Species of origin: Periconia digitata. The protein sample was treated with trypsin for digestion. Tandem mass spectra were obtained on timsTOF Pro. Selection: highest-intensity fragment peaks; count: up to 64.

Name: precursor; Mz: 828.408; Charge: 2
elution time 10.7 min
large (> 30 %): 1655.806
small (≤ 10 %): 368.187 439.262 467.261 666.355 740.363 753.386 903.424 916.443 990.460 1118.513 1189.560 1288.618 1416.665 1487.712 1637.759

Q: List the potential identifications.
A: PAAGAVAQSYPTTHER (confident, 99%)

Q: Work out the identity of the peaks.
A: [(368.187, "b5"), (439.262, "a6"), (467.261, "b6"), (666.355, "b8"), (740.363, "y6"), (753.386, "b9"), (903.424, "y7"), (916.443, "b10"), (990.460, "y8"), (1118.513, "y9"), (1189.560, "y10"), (1288.618, "y11"), (1416.665, "y13"), (1487.712, "y14"), (1655.806, "parent")]

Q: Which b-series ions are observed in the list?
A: b5, b6, b8, b9 and b10.

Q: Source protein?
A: methylmalonate-semialdehyde dehydrogenase (CoA acylating) (PDIGIT_LOCUS5205, A0A9W4UC23), residues 52 to 67.

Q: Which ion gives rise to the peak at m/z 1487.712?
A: That's y14 at m/z 1487.712, in other words the last 14 residues (AGAVAQSYPTTHER), charge 1+.